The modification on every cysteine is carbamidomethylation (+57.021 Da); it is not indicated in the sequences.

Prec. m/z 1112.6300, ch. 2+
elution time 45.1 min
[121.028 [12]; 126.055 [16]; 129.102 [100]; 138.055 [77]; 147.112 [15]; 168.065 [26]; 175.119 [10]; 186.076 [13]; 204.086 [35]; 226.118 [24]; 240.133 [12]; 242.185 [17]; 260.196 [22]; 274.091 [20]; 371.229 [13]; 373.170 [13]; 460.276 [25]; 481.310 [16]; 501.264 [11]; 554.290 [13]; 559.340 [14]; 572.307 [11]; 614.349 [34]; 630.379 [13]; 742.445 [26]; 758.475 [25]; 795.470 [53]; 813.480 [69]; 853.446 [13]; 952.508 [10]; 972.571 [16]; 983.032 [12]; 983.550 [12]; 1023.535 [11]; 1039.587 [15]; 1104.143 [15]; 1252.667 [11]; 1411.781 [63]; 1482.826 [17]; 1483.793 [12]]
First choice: KLKEDKAPQVDVDKAVAELK
Match probability: 0.99
Alternatives: -
Modifications: none | Monoisotopic mass: 2223.2474 Da | Precursor error: -0.9 ppm | Share of listed intensity explained: 65% | Protein match: Glycine--tRNA ligase (GARS1, P41250) | Protein's organism: Homo sapiens | Neutral mass: 2223.245 Da | Residues the ladder does not order: K1-L2, K3-D5, P8-D11, V12-D13, A17-E18
Peak labels: y1-H2O (129.102), y1 (147.112), internal-PQ (226.118), b2 (242.185), y2 (260.196), y3-H2O (371.229), internal-KED (373.170), y4 (460.276), b4-H2O (481.310), internal-KEDK (501.264), y5 (559.340), b5 (614.349), y6 (630.379), b6 (742.445), y7 (758.475), b7-H2O (795.470), b7 (813.480), y9 (972.571), b18 2+ (983.032), b19 2+ (1039.587), y13 (1411.781), y14 (1482.826)

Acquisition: The sample was sourced from Homo sapiens. Recorded for this sample: strain: ZR-75-1; material: cultured breast cancer cells; health: breast carcinoma cell line; method: label-free LC-MS/MS, Q Exactive. Proteins were digested with trypsin. Dissociation method: HCD.